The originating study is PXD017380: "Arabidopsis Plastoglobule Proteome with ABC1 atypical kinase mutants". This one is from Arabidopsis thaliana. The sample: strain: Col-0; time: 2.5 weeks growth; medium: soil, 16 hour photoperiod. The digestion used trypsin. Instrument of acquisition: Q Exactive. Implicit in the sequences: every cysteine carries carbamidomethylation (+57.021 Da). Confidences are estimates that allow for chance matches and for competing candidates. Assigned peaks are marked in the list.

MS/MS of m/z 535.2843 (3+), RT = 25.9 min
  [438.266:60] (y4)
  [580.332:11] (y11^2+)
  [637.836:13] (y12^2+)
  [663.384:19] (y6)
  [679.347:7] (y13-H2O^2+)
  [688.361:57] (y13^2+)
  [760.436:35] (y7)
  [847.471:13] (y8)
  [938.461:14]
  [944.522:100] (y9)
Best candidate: DLTDSKPSPPQPPPK
Confidence: very high
Other contenders: none
Chemical formula: C71H114N18O24
Mass error: +3.6 ppm
Explained intensity: 96%
Backbone bonds with an ion: 8 of 14
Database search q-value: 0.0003
From protein: DUF7733 domain-containing protein (At5g23920, A0A178U9Q7)
Location: 9-23